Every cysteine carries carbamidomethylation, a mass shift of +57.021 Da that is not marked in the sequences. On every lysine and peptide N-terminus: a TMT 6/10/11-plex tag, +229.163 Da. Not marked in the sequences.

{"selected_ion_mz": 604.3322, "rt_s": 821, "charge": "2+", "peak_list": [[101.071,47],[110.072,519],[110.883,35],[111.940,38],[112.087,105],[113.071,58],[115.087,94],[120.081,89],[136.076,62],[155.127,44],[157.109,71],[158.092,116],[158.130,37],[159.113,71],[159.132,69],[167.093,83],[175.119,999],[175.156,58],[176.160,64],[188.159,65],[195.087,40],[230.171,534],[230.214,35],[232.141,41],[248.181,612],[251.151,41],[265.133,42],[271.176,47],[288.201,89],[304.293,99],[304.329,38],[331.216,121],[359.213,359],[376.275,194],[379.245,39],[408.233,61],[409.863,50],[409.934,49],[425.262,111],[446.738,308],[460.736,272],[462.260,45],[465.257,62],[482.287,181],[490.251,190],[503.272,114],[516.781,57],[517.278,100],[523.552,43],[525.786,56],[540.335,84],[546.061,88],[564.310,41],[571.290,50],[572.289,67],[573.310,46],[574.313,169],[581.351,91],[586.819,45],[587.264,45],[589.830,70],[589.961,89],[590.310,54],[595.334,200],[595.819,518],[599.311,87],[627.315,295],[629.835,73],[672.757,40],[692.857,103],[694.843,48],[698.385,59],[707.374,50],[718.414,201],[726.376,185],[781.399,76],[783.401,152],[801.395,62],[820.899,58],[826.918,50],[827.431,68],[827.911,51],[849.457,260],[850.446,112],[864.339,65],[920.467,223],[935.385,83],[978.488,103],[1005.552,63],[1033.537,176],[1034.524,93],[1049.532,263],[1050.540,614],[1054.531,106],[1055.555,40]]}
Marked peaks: immonium H = 110.072, immonium R-17 = 112.087, y(1)-18 = 157.109, y(1)-17 = 158.092, internal GH-28 = 167.093, y(1) = 175.119, internal GH = 195.087, tag ion = 230.171, internal HL = 251.151, y(2)-17 = 271.176, y(2) = 288.201, a(1) = 331.216, b(1) = 359.213, y(3)-17 = 408.233, y(3) = 425.262, b(6)^2 = 460.736, a(2) = 462.260, y(4)-17 = 465.257, y(4) = 482.287, b(2) = 490.251, b(7)^2 = 517.278, y(5) = 581.351, precursor-18^2 = 595.334, precursor-17^2 = 595.819, a(3) = 599.311, b(3) = 627.315, a(4) = 698.385, y(6) = 718.414, b(4) = 726.376, b(5) = 783.401, y(7) = 849.457, b(6) = 920.467, a(7) = 1005.552, b(7) = 1033.537
Interpretation: EMHVGHLR (confidence 0.99)
Modifications: only the fixed ones; Molecular formula: C49[13C]4H87N16[15N]O13S; Calculated monoisotopic mass: 1206.6495 Da; Precursor mass error: +0.3 ppm; Share of listed intensity explained: 54%; Backbone bonds with an ion: 7 of 7; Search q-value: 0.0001; Protein: Arginine--tRNA ligase, cytoplasmic (Rars1, P40329); Protein's organism: Rattus norvegicus

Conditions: Origin (species): Rattus norvegicus. Sample conditions: material: adenohypophysis; multiplexed conditions: negative control and GnRH (gonadorelin) treated. Protease: trypsin. Fragmentation was carried out by HCD, with Q Exactive HF as the instrument.